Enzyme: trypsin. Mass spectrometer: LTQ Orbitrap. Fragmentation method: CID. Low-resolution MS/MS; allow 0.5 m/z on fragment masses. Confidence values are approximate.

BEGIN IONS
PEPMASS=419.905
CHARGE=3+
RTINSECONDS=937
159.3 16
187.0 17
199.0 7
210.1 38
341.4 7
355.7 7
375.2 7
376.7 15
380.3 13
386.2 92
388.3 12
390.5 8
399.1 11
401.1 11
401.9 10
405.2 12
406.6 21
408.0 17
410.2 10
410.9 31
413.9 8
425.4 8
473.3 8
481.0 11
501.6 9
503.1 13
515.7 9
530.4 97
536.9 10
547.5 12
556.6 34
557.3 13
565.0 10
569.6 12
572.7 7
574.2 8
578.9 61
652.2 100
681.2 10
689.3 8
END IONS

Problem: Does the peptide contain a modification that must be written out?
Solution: No, there is none to report.

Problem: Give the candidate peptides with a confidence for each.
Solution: TPGTIVASRPMK
Conf.: confident

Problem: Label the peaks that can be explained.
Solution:
mz,ion
530.4,y_10++
578.9,y_11++
556.6,b_11++
547.5,b_11-H2O++
501.6,y_9++
689.3,y_6
199.0,b_2
375.2,y_3

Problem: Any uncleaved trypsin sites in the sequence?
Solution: Missed sites: 0.

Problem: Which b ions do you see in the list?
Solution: b2 and b11.